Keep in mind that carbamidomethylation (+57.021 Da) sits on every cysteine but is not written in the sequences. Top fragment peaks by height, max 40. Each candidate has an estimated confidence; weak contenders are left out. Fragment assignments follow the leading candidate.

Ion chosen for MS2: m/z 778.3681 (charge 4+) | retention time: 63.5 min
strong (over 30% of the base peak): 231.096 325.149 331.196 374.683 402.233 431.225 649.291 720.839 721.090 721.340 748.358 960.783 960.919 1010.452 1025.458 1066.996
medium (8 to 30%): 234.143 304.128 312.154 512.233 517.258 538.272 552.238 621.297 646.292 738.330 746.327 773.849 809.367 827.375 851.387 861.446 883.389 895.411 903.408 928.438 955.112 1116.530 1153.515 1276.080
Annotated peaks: y2 +SK = 234.143, y3 +P = 331.196, y4 +A = 402.233, y5 +D = 517.258, y7 +ND = 746.327, y8 +H = 883.389, y10 +AA = 1025.458, y11 +Q = 1153.515, y14²⁺ +ANH = 738.330, y15²⁺ +A = 773.849, y16²⁺ +A = 809.367, y18²⁺ +ST = 903.408, y19²⁺ +D = 960.919, y20²⁺ +V = 1010.452, y21²⁺ +L = 1066.996, y22²⁺ +V = 1116.530, y26³⁺ = 895.411, y27³⁺ +V = 928.438, y28³⁺ +P = 960.783, y28⁴⁺ = 720.839, b2 +TE = 231.096, int PVD = 312.154, int PVDEA = 512.233, int PVDEAH = 649.291, y28⁴⁺ 13C = 721.090, y28⁴⁺ 13C2 = 721.340
Leading candidate: TEPVDEAHVLVDSTAAANHQAAHNDDAPSK
Confidence: 0.99
PTMs: none; Monoisotopic mass: 3109.4337 Da; Mass error: +3.1 ppm; Intensity explained: 73%; Cleavages seen: 19 of 29; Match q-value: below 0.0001; Protein's organism: Sparus aurata; Neutral mass: 3109.443 Da; Residues whose order the peaks leave open: T1-E2, D5-H8, S13-T14, A17-H19, N24-D25, S29-K30

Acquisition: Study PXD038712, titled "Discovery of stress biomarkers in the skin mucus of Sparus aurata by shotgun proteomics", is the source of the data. Species: Sparus aurata. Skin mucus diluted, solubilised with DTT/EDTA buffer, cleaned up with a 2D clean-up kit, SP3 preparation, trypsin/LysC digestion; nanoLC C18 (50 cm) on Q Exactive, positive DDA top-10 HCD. Experimental condition: material: skin mucus; treatment: hypoxia. Digest: trypsin. MS instrument: Q Exactive.